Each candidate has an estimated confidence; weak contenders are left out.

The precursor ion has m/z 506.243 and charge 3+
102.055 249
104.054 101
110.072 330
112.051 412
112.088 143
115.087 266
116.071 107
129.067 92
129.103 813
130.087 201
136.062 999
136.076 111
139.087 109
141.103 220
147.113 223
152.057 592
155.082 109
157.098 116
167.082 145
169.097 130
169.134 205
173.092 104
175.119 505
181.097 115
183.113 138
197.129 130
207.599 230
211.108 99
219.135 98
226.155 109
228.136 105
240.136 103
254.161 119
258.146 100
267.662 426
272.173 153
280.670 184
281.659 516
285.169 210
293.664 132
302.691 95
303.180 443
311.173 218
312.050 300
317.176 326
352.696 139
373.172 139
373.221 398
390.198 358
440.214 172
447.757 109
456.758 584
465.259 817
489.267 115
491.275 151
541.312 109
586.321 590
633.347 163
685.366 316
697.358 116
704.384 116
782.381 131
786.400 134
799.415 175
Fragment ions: 147.113 [y1 +K]; 390.198 [y3 +NE]; 489.267 [y4 +V]; 586.321 [y5 +P]; 293.664 [y5++]; 786.400 [y7 +AE]; 285.169 [b3 +GRA]; 129.103 [y1-H2O]; 130.087 [y1-NH3]; 258.146 [y2-H2O]; 373.172 [y3-NH3]; 697.358 [y6-H2O]; 465.259 [b5-H3PO4]; 281.659 [b6-H3PO4++]; 633.347 [b7-H3PO4]; 317.176 [b7-H3PO4++]; 704.384 [b8-H3PO4]; 352.696 [b8-H3PO4++]; 240.136 [int PAA]; 311.173 [int PVN]; 440.214 [int EPVN]; 102.055 [imm E]; 112.088 [imm R-NH3]
Call: GRAPT[+79.9663]PAAEPVNEK (confidence 99%)
Modified residues: phosphorylation on T5
Calculated monoisotopic mass: 1515.7083 Da
Bonds covered: 6 of 13
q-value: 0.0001
From protein: CENP-C homolog (cen-c, Q7RV28)
Location: 406-419
Order taken from the database: G1-A3, P4-A7, A8-E9, N12-E13

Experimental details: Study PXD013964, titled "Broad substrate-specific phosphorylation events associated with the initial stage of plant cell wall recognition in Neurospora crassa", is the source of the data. Species: Neurospora crassa. Recorded for this sample: strain: FGSC 2489; genotype: wild type; medium: Vogel's salts, pre-grown on 2% sucrose; treatment: D-galacturonic acid + L-rhamnose; dose: 1 mM each; time: 2 minute; extract: IMAC phosphopeptide enrichment. Digestion: trypsin. Instrument used: Q Exactive.